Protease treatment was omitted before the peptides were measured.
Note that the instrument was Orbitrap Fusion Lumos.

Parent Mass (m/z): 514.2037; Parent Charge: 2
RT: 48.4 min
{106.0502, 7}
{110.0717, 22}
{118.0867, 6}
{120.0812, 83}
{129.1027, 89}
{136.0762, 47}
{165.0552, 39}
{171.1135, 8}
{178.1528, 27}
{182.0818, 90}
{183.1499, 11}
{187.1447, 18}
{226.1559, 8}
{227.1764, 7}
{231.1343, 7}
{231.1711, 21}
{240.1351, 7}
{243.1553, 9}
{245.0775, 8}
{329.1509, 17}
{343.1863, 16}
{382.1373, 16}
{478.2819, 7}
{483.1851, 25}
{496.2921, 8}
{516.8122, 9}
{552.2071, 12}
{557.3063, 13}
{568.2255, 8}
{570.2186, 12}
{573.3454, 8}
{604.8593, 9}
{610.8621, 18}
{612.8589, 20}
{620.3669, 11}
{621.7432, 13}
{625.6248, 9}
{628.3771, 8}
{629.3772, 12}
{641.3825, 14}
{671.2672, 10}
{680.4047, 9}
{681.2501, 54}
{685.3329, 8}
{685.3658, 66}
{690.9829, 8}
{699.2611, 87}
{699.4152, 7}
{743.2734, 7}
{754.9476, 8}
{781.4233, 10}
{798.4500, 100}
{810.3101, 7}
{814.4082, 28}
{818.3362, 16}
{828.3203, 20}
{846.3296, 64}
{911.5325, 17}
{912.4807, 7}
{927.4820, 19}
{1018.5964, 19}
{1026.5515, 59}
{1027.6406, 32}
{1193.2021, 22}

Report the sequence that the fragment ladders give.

The precursor, m/z 514.2037 with charge state 2+, has neutral mass 1026.393 Da.

For the b series, read from the N-terminus and start from a proton (1.007):
b2 245.0775: +244.0702 = possibly D + E, or M(+15.99) + P (order not shown)
b3 382.1373: +137.0598 = H
b4 483.1851: +101.0478 = T
b5 570.2186: +87.0335 = S
b6 699.2611: +129.0425 = E
b7 846.3296: +147.0685 = F
Last b ion to whole peptide (MH+, less water): 163.06 = Y

These singly charged ions give only part of the sequence: <244.0702>HTSEFY.

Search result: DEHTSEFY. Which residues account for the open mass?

244.0702: DE, 244.070 by calculation
Total: 1026.393 Da calculated, 1026.393 Da from the precursor.

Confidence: 99%
Matched peaks: 182.08 = y1, 699.26 = b6, 120.08 = immonium F, 846.33 = b7, 681.25 = b6-H2O, 136.08 = immonium Y, 483.19 = b4, 110.07 = immonium H, 828.32 = b7-H2O, 329.15 = y2, 818.34 = a7, 382.14 = b3, 552.21 = b5-H2O, 570.22 = b5, 671.27 = a6, 245.08 = b2
Likely also present: KQSNVQILV, charge 2, m/z 514.81; its peaks: 118.09 = y1, 231.17 = y2, 557.31 = b5, 685.37 = b6, 798.45 = b7, 911.53 = b8